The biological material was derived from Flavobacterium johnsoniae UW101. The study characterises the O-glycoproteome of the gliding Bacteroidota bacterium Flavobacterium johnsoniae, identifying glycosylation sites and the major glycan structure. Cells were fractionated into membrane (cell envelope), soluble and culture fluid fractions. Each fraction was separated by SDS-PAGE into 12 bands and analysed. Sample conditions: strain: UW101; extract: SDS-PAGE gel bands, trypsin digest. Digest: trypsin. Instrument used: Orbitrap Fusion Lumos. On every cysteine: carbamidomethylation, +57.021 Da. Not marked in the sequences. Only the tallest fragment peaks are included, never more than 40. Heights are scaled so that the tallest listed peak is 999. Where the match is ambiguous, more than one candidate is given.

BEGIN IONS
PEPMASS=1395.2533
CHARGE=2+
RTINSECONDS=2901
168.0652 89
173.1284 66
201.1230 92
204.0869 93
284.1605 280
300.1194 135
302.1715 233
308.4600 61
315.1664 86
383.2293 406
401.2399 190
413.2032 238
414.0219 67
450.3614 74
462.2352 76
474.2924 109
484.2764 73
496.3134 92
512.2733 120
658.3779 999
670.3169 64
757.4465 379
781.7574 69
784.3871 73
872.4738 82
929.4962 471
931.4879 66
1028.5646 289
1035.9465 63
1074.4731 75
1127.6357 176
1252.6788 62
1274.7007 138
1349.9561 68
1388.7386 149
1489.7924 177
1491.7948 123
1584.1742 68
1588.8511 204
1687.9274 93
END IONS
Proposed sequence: SLTVINSATNTVVTNFVVGDVPSDLVK, probability 0.99
PTMs: none
Theoretical neutral mass: 2788.4858 Da
Mass error: +2.2 ppm
Backbone bonds with an ion: 15 of 26
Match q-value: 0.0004
Protein match: Hypothetical lipoprotein (Fjoh_0092, A5FNU6)
Protein positions: 191-217
Species: Flavobacterium johnsoniae
Neutral mass: 2788.492 Da
Specificity: one end was not made by the enzyme
Stretches of unproven order: S1-L2, I5-T11, P22-S23, D24-K27
Peak labels:
mz,ion
474.2924,y4
658.3779,y6
757.4465,y7
872.4738,y8
929.4962,y9
1028.5646,y10
1127.6357,y11
1274.7007,y12
1388.7386,y13
1489.7924,y14
1588.8511,y15
1687.9274,y16
201.1230,b2
302.1715,b3
401.2399,b4
284.1605,b3-H2O
383.2293,b4-H2O
496.3134,b5-H2O
173.1284,a2
300.1194,int. PSD
315.1664,int. INS
413.2032,int. PSDL
462.2352,int. VTNF
512.2733,int. PSDLV